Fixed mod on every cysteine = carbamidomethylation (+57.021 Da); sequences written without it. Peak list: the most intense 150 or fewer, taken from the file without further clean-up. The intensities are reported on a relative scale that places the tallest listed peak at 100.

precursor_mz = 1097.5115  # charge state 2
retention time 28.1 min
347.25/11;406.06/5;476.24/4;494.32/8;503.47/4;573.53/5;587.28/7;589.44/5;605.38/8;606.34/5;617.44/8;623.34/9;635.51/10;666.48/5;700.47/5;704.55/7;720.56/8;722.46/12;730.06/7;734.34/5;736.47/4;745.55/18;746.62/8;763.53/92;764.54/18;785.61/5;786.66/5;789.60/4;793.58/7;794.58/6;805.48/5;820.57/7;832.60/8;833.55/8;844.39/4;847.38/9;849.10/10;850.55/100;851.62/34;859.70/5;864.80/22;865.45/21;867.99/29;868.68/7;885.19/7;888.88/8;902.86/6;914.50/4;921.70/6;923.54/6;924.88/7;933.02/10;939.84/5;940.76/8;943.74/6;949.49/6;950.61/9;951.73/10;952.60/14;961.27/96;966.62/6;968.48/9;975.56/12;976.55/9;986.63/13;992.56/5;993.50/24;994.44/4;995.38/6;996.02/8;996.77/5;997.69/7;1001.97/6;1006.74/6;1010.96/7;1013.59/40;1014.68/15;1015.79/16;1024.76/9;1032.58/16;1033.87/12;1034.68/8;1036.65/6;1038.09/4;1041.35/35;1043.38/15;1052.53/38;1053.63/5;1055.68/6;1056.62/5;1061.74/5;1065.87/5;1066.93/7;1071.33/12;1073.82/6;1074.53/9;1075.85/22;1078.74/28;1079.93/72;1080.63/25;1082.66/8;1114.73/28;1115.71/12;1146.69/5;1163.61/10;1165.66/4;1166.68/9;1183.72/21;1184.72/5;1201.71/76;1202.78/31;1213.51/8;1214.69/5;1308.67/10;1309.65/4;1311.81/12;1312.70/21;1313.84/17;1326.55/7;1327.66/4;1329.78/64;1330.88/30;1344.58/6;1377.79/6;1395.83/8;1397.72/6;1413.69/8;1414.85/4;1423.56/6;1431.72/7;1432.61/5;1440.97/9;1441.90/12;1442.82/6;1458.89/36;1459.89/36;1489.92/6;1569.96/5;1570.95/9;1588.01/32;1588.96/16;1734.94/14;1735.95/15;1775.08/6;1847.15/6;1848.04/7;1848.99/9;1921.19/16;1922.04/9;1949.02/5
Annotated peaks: y3 +TVK = 347.25 | y4 +R = 503.47 | y5 +Y = 666.48 | y6 +P = 763.53 | y7 +S = 850.55 | y8 +Y = 1013.59 | y9 +T = 1114.73 | y10 +S = 1201.71 | y11 +Q = 1329.78 | y12 +E = 1458.89 | y12 2+ = 730.06 | y13 +E = 1588.01 | y14 +F = 1734.94 | y14 2+ = 867.99 | y16 2+ +GE = 961.27 | y17 2+ +C = 1041.35 | b6 = 736.47 | b7 +E = 865.45 | b8 +Q = 993.50 | b9 +S = 1080.63 | b11 +TY = 1344.58 | b12 +S = 1431.72 | b16 = 1949.02 | b17 2+ +V = 1024.76 | y6-H2O = 745.55 | y7-H2O = 832.60 | y7-NH3 = 833.55 | y10-H2O = 1183.72 | y11-H2O = 1311.81 | y11-NH3 = 1312.70 | b5-H2O = 589.44 | b7-H2O = 847.38 | b8-H2O = 975.56 | b10-H2O = 1163.61 | b11-H2O = 1326.55 | b12-H2O = 1413.69 | y6-H2O isotope = 746.62 | y6 isotope = 764.54 | y7 isotope = 851.62 | b8 isotope = 994.44 | y8 isotope = 1014.68 | y9 isotope = 1115.71 | y10 isotope = 1202.78 | y11-NH3 isotope = 1313.84 | y11 isotope = 1330.88 | b12-H2O isotope = 1414.85 | b12 isotope = 1432.61 | y12 isotope = 1459.89 | y13 isotope = 1588.96 | y14 isotope = 1735.95
First choice: LCGEFEEQSTYSPYRTVK (tentative, 50%); else ICGEFEEQSTYSPYRTVK (tentative, 50%)
Mass alone cannot separate the I and L versions.
Neutral mass: 2193.008 Da

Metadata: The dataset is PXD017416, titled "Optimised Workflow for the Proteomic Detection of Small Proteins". Sample origin: Bacillus subtilis subsp. subtilis str. 168. Conditions of this sample: strain: 168 trp+; material: cells (intracellular proteins); extract: Lys-C digest; method: LTQ Orbitrap Elite, CID. Ion dissociation was performed by CID. Fragments were measured at unit resolution, so match them within 0.5 m/z.